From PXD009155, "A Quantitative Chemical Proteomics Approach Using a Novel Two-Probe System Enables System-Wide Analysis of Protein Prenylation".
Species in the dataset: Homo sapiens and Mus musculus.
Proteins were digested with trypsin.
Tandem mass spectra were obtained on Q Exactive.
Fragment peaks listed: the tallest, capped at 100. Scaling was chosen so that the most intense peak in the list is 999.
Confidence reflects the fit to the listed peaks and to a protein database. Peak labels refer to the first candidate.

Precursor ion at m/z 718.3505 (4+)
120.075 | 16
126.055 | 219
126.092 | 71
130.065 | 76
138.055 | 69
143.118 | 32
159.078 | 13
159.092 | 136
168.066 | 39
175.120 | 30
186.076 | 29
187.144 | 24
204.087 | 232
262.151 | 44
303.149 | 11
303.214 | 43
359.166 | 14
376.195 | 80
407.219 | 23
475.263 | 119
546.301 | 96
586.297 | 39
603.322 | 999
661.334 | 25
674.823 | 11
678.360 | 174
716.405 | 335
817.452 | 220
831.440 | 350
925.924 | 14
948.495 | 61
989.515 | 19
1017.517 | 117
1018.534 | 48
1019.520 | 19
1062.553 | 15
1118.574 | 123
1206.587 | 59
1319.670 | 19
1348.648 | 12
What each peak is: 175.120 -> y1 +R | 262.151 -> y2 +S | 376.195 -> y3 +N | 603.322 -> y5 +LN | 817.452 -> y7 +LT | 359.166 -> y3-NH3 | 586.297 -> y5-NH3 | 143.118 -> a2 | 138.055 -> HexNAc fragment | 168.066 -> HexNAc-2H2O | 186.076 -> HexNAc-H2O | 204.087 -> HexNAc | 678.360 -> Y1+++ | 1118.574 -> Y2++
Best match: GIIRSVSNEGLTLNNSR plus an N-glycan near 1038 Da; its composition is open, taking the precursor as the M+2 isotope peak (90%)
Observed mass: 2869.373 Da